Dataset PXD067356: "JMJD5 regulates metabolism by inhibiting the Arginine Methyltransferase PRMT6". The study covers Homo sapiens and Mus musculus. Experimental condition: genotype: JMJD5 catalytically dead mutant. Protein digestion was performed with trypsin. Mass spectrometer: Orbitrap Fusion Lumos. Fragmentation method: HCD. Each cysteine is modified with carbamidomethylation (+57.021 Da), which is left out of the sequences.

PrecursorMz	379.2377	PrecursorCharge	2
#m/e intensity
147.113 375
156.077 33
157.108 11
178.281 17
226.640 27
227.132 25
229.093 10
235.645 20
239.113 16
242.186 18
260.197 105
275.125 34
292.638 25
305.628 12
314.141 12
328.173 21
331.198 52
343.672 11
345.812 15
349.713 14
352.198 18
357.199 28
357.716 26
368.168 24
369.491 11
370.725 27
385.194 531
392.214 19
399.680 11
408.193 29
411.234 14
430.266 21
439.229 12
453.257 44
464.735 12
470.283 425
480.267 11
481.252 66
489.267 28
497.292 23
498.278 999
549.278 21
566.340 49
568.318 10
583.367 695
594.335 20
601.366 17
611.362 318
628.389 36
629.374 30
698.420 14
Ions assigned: 147.113 y1 +K; 260.197 y2 +I; 601.366 y6; 328.173 b3 +RGN; 385.194 b4 +G; 498.278 b5 +L; 611.362 b6 +I; 242.186 y2-H2O; 368.168 b4-NH3; 480.267 b5-H2O; 481.252 b5-NH3; 594.335 b6-NH3; 357.199 a4; 470.283 a5; 583.367 a6; 370.725 precursor-NH3++; 229.093 GNG internal
Call: RGNGLIK
P(correct): 99%
Not ruled out: none
Modified residues: none
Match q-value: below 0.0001
Observed mass: 756.461 Da